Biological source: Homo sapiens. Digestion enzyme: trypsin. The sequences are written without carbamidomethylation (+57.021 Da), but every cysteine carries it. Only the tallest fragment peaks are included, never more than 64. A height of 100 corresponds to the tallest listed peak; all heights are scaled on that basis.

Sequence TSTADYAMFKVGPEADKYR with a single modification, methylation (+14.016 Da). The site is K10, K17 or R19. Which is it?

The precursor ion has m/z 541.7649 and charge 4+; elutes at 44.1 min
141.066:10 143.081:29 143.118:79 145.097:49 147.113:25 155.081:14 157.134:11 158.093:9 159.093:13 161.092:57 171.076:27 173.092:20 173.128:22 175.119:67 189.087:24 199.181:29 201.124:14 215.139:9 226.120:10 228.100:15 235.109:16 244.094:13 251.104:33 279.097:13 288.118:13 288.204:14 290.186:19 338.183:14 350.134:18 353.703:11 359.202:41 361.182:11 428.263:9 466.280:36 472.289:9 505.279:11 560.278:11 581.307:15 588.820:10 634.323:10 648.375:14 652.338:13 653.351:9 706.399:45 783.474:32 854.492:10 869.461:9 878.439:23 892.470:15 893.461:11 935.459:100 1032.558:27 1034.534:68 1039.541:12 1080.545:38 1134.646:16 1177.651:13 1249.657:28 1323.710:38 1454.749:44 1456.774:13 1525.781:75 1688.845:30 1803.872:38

The modification is placed on K10, which gives TSTADYAMFK(me)VGPEADKYR. y3 at 466.280, y8 at 935.459 and y9 at 1034.534 can be explained by K10 but not by K17. Compatible with y1 at 175.119, y8 at 935.459 and y9 at 1034.534: K10. Not compatible: R19.

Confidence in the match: 90%
Annotated peaks: 935.459 = y8 | 1525.781 = y13 | 1034.534 = y9 | 175.119 = y1 | 161.092 = a2 | 145.097 = TA-28 internal | 1454.749 = y12 | 1323.710 = y11 | 1803.872 = y15 | 466.280 = y3 | 251.104 = DY-28 internal | 1688.845 = y14 | 171.076 = b2-18 | 189.087 = b2 | 878.439 = y7 | 173.092 = TA internal | 290.186 = FK(me) internal | 350.134 = ADY internal | 235.109 = YA internal | 581.307 = y4 | 338.183 = y2 | 155.081 = GP internal | 652.338 = y5 | 279.097 = DY internal | 288.118 = TAD internal | 588.820 = y10^2 | 634.323 = y5-18 | 158.093 = y1-17 | 653.351 = y11-18^2